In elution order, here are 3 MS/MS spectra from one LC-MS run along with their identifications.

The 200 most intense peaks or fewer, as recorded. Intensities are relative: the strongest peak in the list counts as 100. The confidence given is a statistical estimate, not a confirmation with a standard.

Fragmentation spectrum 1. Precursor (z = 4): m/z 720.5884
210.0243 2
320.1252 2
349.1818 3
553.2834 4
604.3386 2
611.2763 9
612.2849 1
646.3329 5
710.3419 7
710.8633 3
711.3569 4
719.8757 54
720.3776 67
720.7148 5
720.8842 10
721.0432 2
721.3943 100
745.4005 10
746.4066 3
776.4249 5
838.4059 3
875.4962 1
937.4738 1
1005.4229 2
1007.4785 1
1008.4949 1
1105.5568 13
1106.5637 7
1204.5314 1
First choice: DGFMAAHFQAQQSGQPAPAVQVFDSSR picked at isotope +2 (0.85)
Mods: none; Calculated mass: 2876.3300 Da; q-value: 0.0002; Protein: Lipoprotein (PP_1325, Q88N87); Order not fixed by the main ion series: D1-F3, M4-Q9, A10-Q11, Q12-A17, F23-D24, S25-R27
Fragment annotation: b3 (320.1252); y3 (349.1818); y10++ (553.2834); y5 (611.2763); y5 13C (612.2849); y6 (710.3419); y7 (838.4059); y8 (937.4738); b9 (1005.4229); y9 (1008.4949); y10 (1105.5568); y10 13C (1106.5637); b11 (1204.5314)

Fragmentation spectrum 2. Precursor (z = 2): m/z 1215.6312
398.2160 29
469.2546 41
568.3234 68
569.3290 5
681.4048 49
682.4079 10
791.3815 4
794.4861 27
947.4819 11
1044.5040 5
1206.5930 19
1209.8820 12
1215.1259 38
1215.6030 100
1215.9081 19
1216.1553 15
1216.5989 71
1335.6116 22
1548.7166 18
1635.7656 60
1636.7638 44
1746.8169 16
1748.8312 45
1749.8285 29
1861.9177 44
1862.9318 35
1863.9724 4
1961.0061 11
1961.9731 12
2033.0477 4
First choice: IFHAVLLSNVEQMGVTTDDIAR picked at isotope +1 (0.90)
Mods: none; Calculated mass: 2428.2420 Da; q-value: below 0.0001; Protein: Cell division protein ZapE (zapE, Q88NA0); Order not fixed by the main ion series: I1-H3, N9-V10, Q12-M13, G14-V15, T16-R22
Fragment annotation: b3 (398.2160); b4 (469.2546); b5 (568.3234); b5 13C (569.3290); b6 (681.4048); b6 13C (682.4079); y7 (791.3815); b7 (794.4861); y9 (947.4819); y11 (1206.5930); p++ (1215.1259); y12 (1335.6116); y14 (1548.7166); y15 (1635.7656); y15 13C (1636.7638); y16 (1748.8312); y16 13C (1749.8285); y17 (1861.9177); y17 13C (1862.9318); y18 (1961.0061)

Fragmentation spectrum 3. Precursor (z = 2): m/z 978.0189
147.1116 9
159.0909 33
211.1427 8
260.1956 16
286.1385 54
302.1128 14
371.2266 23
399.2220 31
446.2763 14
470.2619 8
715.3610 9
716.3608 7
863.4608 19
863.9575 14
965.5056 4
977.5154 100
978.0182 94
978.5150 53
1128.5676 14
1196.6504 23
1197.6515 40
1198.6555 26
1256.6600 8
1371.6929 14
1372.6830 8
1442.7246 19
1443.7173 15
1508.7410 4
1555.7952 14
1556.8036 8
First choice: IDGILADKYVQYEWLK picked at isotope +1 (0.98)
Mods: none; Calculated mass: 1953.0248 Da; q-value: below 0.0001; Protein: L-arginine ABC transporter-periplasmic binding subunit (artJ, Q88R52); Order not fixed by the main ion series: I1-D2, V10-E13
Fragment annotation: y1 (147.1116); immonium W (159.0909); y2 (260.1956); b3 (286.1385); a4 (371.2266); b4 (399.2220); y3 (446.2763); y14++ (863.4608); y14++ 13C (863.9575); y7 (965.5056); p++ (977.5154); p++ 13C (978.0182); p++ 13C2 (978.5150); y8 (1128.5676); y9 (1256.6600); y10 (1371.6929); y11 (1442.7246); y11 13C (1443.7173); y12 (1555.7952); y12 13C (1556.8036)

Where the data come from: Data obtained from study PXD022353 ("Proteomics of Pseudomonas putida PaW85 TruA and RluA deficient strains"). Taxonomy: Pseudomonas putida KT2440. Experimental condition: strain: PaW85 (KT2440 isogenic); material: whole cells; genotype: rluA deletion; medium: M9 glucose + casamino acids; time: mid-log phase. Digestion: trypsin. Run on LTQ Orbitrap XL.